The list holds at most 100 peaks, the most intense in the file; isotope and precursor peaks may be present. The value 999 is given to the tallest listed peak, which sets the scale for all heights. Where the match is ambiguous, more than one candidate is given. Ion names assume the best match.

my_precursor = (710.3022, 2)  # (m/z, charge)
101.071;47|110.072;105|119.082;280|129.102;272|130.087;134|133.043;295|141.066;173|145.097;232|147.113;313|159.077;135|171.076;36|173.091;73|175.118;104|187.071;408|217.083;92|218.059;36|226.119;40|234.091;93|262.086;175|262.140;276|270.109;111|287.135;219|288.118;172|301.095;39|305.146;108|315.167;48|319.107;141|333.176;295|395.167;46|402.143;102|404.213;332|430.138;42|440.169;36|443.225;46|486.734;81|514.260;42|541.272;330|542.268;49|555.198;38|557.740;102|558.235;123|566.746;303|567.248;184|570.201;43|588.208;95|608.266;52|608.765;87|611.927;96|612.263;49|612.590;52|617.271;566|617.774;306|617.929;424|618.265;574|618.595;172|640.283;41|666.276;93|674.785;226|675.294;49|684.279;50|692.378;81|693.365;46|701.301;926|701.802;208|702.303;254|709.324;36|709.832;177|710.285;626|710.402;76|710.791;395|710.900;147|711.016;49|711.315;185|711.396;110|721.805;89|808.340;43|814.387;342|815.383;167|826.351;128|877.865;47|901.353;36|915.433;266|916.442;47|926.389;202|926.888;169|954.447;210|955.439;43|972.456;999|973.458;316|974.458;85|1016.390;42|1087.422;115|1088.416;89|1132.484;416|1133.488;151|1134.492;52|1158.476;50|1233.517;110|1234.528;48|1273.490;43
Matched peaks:
m/z 147.11: y(1) +K
m/z 262.14: y(2) +D
m/z 333.18: y(3) +A
m/z 404.21: y(4) +A
m/z 541.27: y(5) +H
m/z 701.30: y(6) +C(+57.02)
m/z 814.39: y(7) +I
m/z 915.43: y(8) +T
m/z 972.46: y(9) +G
m/z 486.73: y(9)++
m/z 1132.48: y(10) +C(+57.02)
m/z 566.75: y(10)++
m/z 617.27: y(11)++ +T
m/z 674.79: y(12)++ +D
m/z 187.07: b(2) +AD
m/z 288.12: b(3) +T
m/z 1016.39: b(9)
m/z 1087.42: b(10) +A
m/z 1158.48: b(11) +A
m/z 1273.49: b(12) +D
m/z 129.10: y(1)-H2O
m/z 130.09: y(1)-NH3
m/z 315.17: y(3)-H2O
m/z 684.28: y(6)-NH3
m/z 954.45: y(9)-H2O
m/z 955.44: y(9)-NH3
m/z 557.74: y(10)-H2O++
m/z 558.24: y(10)-NH3++
m/z 608.27: y(11)-H2O++
m/z 666.28: y(12)-NH3++
m/z 270.11: b(3)-H2O
m/z 430.14: b(4)-H2O
m/z 588.21: b(6)-H2O
m/z 159.08: a(2)
m/z 217.08: int. DT
m/z 218.06: int. C(+57.02)G
m/z 234.09: int. TC(+57.02)-CO
m/z 262.09: int. TC(+57.02)
m/z 301.10: int. TC(+57.02)G-H2O
m/z 319.11: int. TC(+57.02)G
m/z 395.17: int. HAAD
m/z 440.17: int. C(+57.02)HAA
m/z 110.07: Imm-H
m/z 133.04: Imm-C(cam)
m/z 567.25: y(10)++ isotope
m/z 617.77: y(11)++ isotope
m/z 702.30: y(6) isotope
m/z 815.38: y(7) isotope
m/z 916.44: y(8) isotope
m/z 973.46: y(9) isotope
m/z 974.46: y(9) 2nd isotope
m/z 1133.49: y(10) isotope
m/z 1134.49: y(10) 2nd isotope
Candidate sequences:
1. ADTC(+57.02)GTIC(+57.02)HAADK [very strong]
Modifications: carbamidomethylation on C4 and carbamidomethylation on C8
Molecular formula: C55H90N18O22S2
Theoretical neutral mass: 1418.5918 Da
Matched intensity: 63%
Precursor neutral mass: 1418.590 Da
Order taken from the database: none

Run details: Sample species: Homo sapiens. Sample conditions: run type: fraction series; strain: MHCC97H; material: cells; health: hepatocellular carcinoma; method: Q Exactive, data-dependent LC-MS/MS; fraction: fraction 16. Peptides were fragmented with HCD.